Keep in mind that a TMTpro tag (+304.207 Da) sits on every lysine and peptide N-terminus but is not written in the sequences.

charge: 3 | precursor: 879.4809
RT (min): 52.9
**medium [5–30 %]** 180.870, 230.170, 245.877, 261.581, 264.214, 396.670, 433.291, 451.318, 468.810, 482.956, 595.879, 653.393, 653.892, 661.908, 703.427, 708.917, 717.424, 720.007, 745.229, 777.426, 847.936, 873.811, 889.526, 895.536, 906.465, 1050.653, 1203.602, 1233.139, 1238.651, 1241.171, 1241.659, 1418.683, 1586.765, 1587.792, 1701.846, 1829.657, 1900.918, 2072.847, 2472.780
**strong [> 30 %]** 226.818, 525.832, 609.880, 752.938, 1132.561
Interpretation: KQANPASQAPEESFVATPR (99%)
PTMs: only the fixed ones | Molecular formula: C103[13C]14H188N28[15N]4O36 | Matched intensity: 50% | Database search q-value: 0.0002
Fragment ions:
m/z 433.291: b2++
m/z 468.810: b3++
m/z 525.832: b4++
m/z 609.880: b6++
m/z 653.393: b7++
m/z 708.917: b8-NH3++
m/z 717.424: b8++
m/z 752.938: b9++
m/z 777.426: y7
m/z 873.811: precursor-NH3+++
m/z 906.465: y8
m/z 1050.653: b4
m/z 1132.561: y10
m/z 1203.602: y11
m/z 1418.683: y13
m/z 1586.765: y15

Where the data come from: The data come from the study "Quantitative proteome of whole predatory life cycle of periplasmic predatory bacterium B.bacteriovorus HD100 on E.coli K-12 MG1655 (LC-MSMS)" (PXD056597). Species of origin: Bdellovibrio bacteriovorus HD100. Sample conditions: strain: HD100 and K-12 MG1655; material: cell pellet; genotype: wild type; medium: Ca/HEPES buffer. The digestion used trypsin. Acquisition instrument: Orbitrap Fusion Lumos.